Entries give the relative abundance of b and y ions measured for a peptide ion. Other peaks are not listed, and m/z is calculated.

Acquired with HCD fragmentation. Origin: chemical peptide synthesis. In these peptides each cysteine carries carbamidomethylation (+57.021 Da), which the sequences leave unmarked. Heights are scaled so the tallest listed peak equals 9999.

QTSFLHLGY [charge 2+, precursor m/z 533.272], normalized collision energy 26
182.081, 6201 [y1]
230.114, 2600 [b2]
239.103, 3601 [y2]
317.146, 200 [b3]
352.187, 2300 [y3]
357.682, 600 [b6(2+)]
375.203, 1600 [y6(2+)]
414.224, 300 [b7(2+)]
418.719, 2900 [y7(2+)]
442.735, 900 [b8(2+)]
469.243, 300 [y8(2+)]
489.246, 6498 [y4]
577.298, 200 [b5]
602.330, 9999 [y5]
714.357, 600 [b6]
749.398, 3501 [y6]
827.441, 300 [b7]
836.430, 8100 [y7]
884.462, 400 [b8]
937.478, 1400 [y8]

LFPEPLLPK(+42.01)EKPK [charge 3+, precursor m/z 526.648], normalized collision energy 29
244.166, 400 [y2]
261.160, 1400 [b2]
372.261, 200 [y3]
384.734, 2300 [y6(2+)]
441.276, 600 [y7(2+)]
497.818, 100 [y8(2+)]
501.303, 300 [y4]
546.345, 9999 [y9(2+)]
584.308, 200 [b5]
610.866, 400 [y10(2+)]
659.392, 6601 [y11(2+)]
671.409, 200 [y5]
697.392, 300 [b6]
732.927, 500 [y12(2+)]
768.461, 4899 [y6]
881.545, 1000 [y7]
994.630, 200 [y8]
1091.682, 2700 [y9]

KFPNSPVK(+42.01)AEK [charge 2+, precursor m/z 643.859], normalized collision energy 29
147.113, 500 [y1]
276.171, 2300 [b2]
347.193, 400 [y3]
357.213, 200 [y6(2+)]
470.766, 200 [b8(2+)]
506.285, 7001 [b9(2+)]
517.298, 400 [y4]
570.806, 200 [b10(2+)]
579.811, 2500 [y10(2+)]
713.419, 1400 [y6]
770.420, 200 [b7]
800.451, 1300 [y7]
914.494, 1000 [y8]
940.525, 200 [b8]
1011.547, 9999 [y9]
1140.605, 400 [b10]
1158.615, 1200 [y10]

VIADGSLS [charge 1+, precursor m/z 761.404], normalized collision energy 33
213.160, 9999 [b2]
219.134, 2300 [y2]
284.197, 1899 [b3]
306.166, 200 [y3]
363.187, 200 [y4]
456.245, 800 [b5]
478.214, 400 [y5]
543.277, 1800 [b6]
549.251, 800 [y6]
656.361, 300 [b7]
662.336, 200 [y7]

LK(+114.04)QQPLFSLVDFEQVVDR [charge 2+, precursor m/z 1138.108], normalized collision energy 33
175.119, 2400 [y1]
290.146, 800 [y2]
356.229, 3000 [b2]
389.214, 1100 [y3]
484.288, 4299 [b3]
488.283, 700 [y4]
612.346, 2099 [b4]
616.341, 1800 [y5]
709.399, 200 [b5]
745.384, 1000 [y6]
822.483, 600 [b6]
832.438, 400 [y14(2+)]
892.452, 4599 [y7]
894.470, 200 [b14(2+)]
969.552, 700 [b7]
1007.479, 3200 [y8]
1081.566, 400 [y17(2+)]
1106.548, 3100 [y9]
1169.668, 300 [b9]
1219.632, 1999 [y10]
1268.736, 300 [b10]
1306.664, 4599 [y11]
1453.732, 2700 [y12]
1566.816, 900 [y13]
1663.869, 9999 [y14]
1791.928, 1000 [y15]
1919.986, 600 [y16]

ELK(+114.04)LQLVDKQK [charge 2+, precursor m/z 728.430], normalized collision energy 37
147.113, 2800 [y1]
275.171, 2900 [y2]
403.266, 7499 [y3]
485.272, 8398 [b3]
518.293, 6899 [y4]
598.356, 1200 [b4]
607.367, 2099 [y9(2+)]
617.362, 5400 [y5]
726.414, 800 [b5]
730.446, 6601 [y6]
858.504, 3601 [y7]
971.588, 9999 [y8]
1213.726, 1899 [y9]

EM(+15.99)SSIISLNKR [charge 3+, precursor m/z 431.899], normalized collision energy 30
175.119, 900 [y1]
209.132, 100 [y3(2+)]
265.674, 300 [y4(2+)]
277.085, 400 [b2]
303.214, 400 [y2]
309.190, 2099 [y5(2+)]
364.117, 100 [b3]
365.732, 3100 [y6(2+)]
417.257, 2199 [y3]
422.274, 1600 [y7(2+)]
451.149, 200 [b4]
465.790, 1800 [y8(2+)]
509.306, 4299 [y9(2+)]
530.341, 1899 [y4]
564.233, 200 [b5]
582.824, 200 [y10(2+)]
617.373, 9999 [y5]
730.457, 4899 [y6]
843.541, 600 [y7]
930.573, 100 [y8]

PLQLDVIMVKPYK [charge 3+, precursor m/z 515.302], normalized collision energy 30
147.113, 1500 [y1]
211.144, 2199 [b2]
310.176, 600 [y2]
317.700, 200 [y5(2+)]
339.203, 2700 [b3]
383.220, 2099 [y6(2+)]
407.229, 7499 [y3]
439.762, 1500 [y7(2+)]
452.287, 900 [b4]
489.296, 1000 [y8(2+)]
535.324, 2700 [y4]
546.810, 300 [y9(2+)]
567.314, 6298 [b5]
603.352, 1800 [y10(2+)]
634.392, 3899 [y5]
666.382, 5097 [b6]
667.381, 3999 [y11(2+)]
723.923, 1400 [y12(2+)]
765.433, 9999 [y6]
779.466, 1700 [b7]
878.517, 3300 [y7]
910.507, 300 [b8]
977.585, 800 [y8]
1092.612, 1700 [y9]
1205.696, 1000 [y10]

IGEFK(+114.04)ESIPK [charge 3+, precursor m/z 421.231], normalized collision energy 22
147.113, 600 [y1]
171.113, 1200 [b2]
244.166, 7499 [y2]
300.155, 1100 [b3]
345.184, 400 [b5(2+)]
357.250, 600 [y3]
408.235, 1500 [y6(2+)]
409.706, 500 [b6(2+)]
444.282, 2300 [y4]
447.224, 800 [b4]
453.222, 200 [b7(2+)]
481.769, 2300 [y7(2+)]
509.764, 200 [b8(2+)]
546.290, 2500 [y8(2+)]
573.324, 3100 [y5]
574.801, 9999 [y9(2+)]
689.362, 300 [b5]
815.462, 600 [y6]
818.404, 300 [b6]
905.436, 2300 [b7]
962.531, 500 [y7]

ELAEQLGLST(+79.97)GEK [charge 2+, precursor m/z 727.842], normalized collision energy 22
147.113, 1000 [y1]
243.134, 1400 [b2]
314.171, 800 [b3]
443.214, 1100 [b4]
506.739, 900 [y9(2+)]
571.272, 2199 [b5]
601.223, 3000 [y5]
606.779, 3100 [y11(2+)]
684.356, 3501 [b6]
714.307, 1300 [y6]
771.328, 9999 [y7]
854.462, 1400 [b8]
884.412, 3999 [y8]
1012.471, 2099 [y9]
1141.514, 2199 [y10]
1212.551, 2300 [y11]

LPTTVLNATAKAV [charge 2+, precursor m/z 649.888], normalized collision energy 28
118.086, 400 [y1]
189.123, 1600 [y2]
211.144, 2900 [b2]
312.192, 1500 [b3]
317.218, 2099 [y3]
388.255, 900 [y4]
489.303, 1300 [y5]
494.295, 1600 [y10(2+)]
512.308, 2400 [b5]
555.830, 500 [b11(2+)]
560.340, 1000 [y6]
591.348, 4099 [b12(2+)]
593.346, 9999 [y12(2+)]
625.392, 600 [b6]
674.383, 2600 [y7]
787.467, 4599 [y8]
810.472, 600 [b8]
886.536, 1700 [y9]
911.520, 400 [b9]
982.557, 2199 [b10]
987.583, 3000 [y10]
1088.631, 5000 [y11]
1110.652, 500 [b11]
1185.684, 1100 [y12]